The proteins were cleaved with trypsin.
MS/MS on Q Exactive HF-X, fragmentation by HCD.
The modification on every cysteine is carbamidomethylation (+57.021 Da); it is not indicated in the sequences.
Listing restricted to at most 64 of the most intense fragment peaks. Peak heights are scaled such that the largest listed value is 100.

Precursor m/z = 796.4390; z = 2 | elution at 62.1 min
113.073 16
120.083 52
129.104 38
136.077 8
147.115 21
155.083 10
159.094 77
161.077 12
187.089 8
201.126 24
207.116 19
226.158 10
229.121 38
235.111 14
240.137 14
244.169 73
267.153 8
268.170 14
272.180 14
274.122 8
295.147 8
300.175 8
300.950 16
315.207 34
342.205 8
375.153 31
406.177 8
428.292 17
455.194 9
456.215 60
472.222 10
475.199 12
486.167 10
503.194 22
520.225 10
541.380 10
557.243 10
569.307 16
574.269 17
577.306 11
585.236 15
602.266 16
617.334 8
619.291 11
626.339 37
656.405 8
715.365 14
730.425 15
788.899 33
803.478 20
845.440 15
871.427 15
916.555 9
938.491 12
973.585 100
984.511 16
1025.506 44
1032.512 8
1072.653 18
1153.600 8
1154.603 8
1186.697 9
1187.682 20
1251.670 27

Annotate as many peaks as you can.
147.115: y1, 244.169: y2, 315.207: y3, 428.292: y4, 541.380: y5, 656.405: y6, 803.478: y7, 916.555: y8, 973.585: y9, 1072.653: y10, 1186.697: y11, 235.111: b2, 406.177: b4, 520.225: b5, 619.291: b6, 129.104: y1-H2O, 226.158: y2-H2O, 274.122: b3-H2O, 503.194: b5-NH3, 602.266: b6-NH3, 207.116: a2, 342.205: DIL internal, 120.083: immonium F

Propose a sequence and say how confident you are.
FSGNNVGLFDILAPK (prob. 99%)

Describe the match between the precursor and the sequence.
m/z (calc) = 796.4276; error = +14.3 ppm.

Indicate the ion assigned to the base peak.
Ion y9 is the peak at m/z 973.585: the last 9 residues (GLFDILAPK), charge 1+.